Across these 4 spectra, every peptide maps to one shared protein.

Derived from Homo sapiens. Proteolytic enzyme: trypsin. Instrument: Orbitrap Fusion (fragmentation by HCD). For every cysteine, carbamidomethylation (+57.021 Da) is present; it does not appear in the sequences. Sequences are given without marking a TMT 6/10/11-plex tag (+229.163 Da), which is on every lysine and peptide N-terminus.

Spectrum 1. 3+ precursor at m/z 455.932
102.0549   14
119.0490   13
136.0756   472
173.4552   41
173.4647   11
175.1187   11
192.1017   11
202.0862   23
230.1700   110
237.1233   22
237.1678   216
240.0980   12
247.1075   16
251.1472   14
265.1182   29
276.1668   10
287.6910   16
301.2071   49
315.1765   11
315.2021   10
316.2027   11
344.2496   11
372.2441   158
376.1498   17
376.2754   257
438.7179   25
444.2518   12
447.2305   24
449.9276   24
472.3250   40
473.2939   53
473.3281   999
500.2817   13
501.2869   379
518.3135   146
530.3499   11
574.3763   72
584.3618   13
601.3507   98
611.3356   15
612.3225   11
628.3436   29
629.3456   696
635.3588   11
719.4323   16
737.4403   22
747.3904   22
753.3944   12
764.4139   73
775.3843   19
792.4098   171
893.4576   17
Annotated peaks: 102.05 [Imm-E] | 136.08 [Imm-Y] | 230.17 [whole tag] | 237.12 [internal YT-CO] | 237.17 [y2^2] | 247.11 [internal YT-H2O] | 265.12 [internal YT] | 287.69 [y3^2] | 301.21 [b1] | 344.25 [a2] | 372.24 [b2] | 376.28 [y1] | 449.93 [p-H2O^3] | 473.29 [a3] | 473.33 [y2] | 501.29 [b3] | 574.38 [y3] | 601.35 [a4] | 611.34 [b4-H2O] | 612.32 [b4-NH3] | 629.35 [b4] | 719.43 [y4-H2O] | 737.44 [y4] | 764.41 [a5] | 775.38 [b5-NH3] | 792.41 [b5] | 893.46 [b6]
Call: AAEQYTPK
ID confidence: secure
Could also be: n/a

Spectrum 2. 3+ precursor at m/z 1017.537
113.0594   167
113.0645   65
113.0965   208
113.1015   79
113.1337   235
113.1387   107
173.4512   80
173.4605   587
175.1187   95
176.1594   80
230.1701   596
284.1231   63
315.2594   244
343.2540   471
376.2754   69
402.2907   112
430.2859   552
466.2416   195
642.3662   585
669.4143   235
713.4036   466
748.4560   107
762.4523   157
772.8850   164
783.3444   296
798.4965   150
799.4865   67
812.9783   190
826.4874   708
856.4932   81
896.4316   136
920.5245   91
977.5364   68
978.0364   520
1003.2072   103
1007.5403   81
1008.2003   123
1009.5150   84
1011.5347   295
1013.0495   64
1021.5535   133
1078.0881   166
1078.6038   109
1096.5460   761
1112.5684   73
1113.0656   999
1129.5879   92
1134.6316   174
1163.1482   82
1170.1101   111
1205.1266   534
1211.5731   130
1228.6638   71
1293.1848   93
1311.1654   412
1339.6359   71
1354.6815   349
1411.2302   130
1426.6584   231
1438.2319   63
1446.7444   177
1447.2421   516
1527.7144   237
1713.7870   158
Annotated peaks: 175.12 [y1] | 230.17 [whole tag] | 284.12 [internal PDA] | 315.26 [a1] | 343.25 [b1] | 402.29 [a2] | 430.29 [b2] | 466.24 [y4] | 642.37 [b4] | 669.41 [b9^2] | 713.40 [b5] | 762.45 [b10^2] | 783.34 [y7] | 798.50 [a6] | 812.98 [b11^2] | 826.49 [b6] | 856.49 [b12^2] | 896.43 [y8] | 920.52 [b13^2] | 978.04 [b14^2] | 1009.52 [y9] | 1011.53 [p-H2O^3] | 1021.55 [b15^2] | 1078.09 [b16^2] | 1096.55 [y10] | 1113.07 [y18^2] | 1134.63 [b17^2] | 1163.15 [b18^2] | 1205.13 [y20^2] | 1211.57 [y11] | 1228.66 [b19^2] | 1293.18 [b20^2] | 1311.17 [y22^2] | 1339.64 [y12] | 1354.68 [y23^2] | 1426.66 [y13] | 1527.71 [y14] | 1713.79 [y15]
Call: LSPDAIPGKWTSQDSLLGMEFSGR
ID confidence: secure
Could also be: n/a

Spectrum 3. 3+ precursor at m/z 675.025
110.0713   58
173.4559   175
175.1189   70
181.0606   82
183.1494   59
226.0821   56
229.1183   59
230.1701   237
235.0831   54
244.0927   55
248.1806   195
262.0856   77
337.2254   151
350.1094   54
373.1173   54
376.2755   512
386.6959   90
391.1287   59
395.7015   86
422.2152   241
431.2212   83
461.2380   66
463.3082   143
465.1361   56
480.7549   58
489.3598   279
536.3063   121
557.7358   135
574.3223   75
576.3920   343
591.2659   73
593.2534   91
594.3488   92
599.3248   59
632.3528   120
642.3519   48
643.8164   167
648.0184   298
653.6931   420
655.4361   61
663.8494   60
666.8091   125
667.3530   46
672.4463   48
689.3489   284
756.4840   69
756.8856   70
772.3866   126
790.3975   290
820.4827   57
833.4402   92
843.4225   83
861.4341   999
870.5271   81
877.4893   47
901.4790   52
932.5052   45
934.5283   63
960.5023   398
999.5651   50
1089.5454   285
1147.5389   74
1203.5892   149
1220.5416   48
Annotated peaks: 226.08 [internal EN-H2O] | 229.12 [internal LD] | 230.17 [whole tag] | 244.09 [internal EN] | 262.09 [internal NM(ox)] | 337.23 [y4^2] | 373.12 [internal ENM(ox)-H2O] | 376.28 [y1] | 391.13 [internal ENM(ox)] | 461.24 [b2] | 489.36 [y2] | 574.32 [b3] | 576.39 [y3] | 653.69 [p-CH4SO^3] | 655.44 [y4-H2O] | 689.35 [b4] | 756.48 [y5-CH4SO] | 772.39 [b5-H2O] | 790.40 [b5] | 820.48 [y5] | 833.44 [a6] | 843.42 [b6-H2O] | 861.43 [b6] | 870.53 [y6-CH4SO] | 932.51 [a7] | 934.53 [y6] | 960.50 [b7] | 999.57 [y7-CH4SO] | 1089.55 [b8] | 1203.59 [b9]
Call: ACLDTAVENM(ox)PSLK
ID confidence: secure
Could also be: n/a

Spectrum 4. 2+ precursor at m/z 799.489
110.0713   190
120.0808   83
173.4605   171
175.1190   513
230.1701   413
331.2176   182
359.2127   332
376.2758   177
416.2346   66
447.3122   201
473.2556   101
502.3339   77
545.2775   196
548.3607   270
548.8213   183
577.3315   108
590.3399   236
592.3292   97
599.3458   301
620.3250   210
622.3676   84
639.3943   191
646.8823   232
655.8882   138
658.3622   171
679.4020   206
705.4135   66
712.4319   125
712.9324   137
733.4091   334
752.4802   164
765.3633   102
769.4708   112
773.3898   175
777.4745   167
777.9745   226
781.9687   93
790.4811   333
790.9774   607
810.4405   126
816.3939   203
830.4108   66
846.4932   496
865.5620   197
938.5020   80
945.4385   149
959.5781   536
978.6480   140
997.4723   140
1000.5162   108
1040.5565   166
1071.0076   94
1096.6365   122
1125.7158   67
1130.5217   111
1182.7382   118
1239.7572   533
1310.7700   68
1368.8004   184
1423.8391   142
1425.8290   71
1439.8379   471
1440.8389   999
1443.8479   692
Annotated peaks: 110.07 [Imm-H] | 120.08 [Imm-F] | 175.12 [y1] | 230.17 [whole tag] | 331.22 [a1] | 359.21 [b1] | 416.23 [b2] | 473.26 [b3] | 502.33 [y4] | 548.82 [b8^2] | 590.34 [b9-H2O^2] | 592.33 [a4] | 599.35 [b9^2] | 620.33 [b4] | 622.37 [y5-NH3] | 639.39 [y5] | 646.88 [b10-H2O^2] | 655.89 [b10^2] | 705.41 [a5] | 712.43 [b11^2] | 712.93 [b11^2 isotope] | 733.41 [b5] | 752.48 [y6] | 790.48 [p-H2O^2] | 790.98 [p-NH3^2] | 846.49 [b6] | 865.56 [y7] | 959.58 [b7] | 978.65 [y8] | 1096.64 [b8] | 1125.72 [y9] | 1182.74 [y10] | 1239.76 [y11] | 1310.77 [b10]
Call: EGGFLLLHTLLR
ID confidence: secure
Could also be: n/a

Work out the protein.
Fatty acid synthase (FASN, P49327).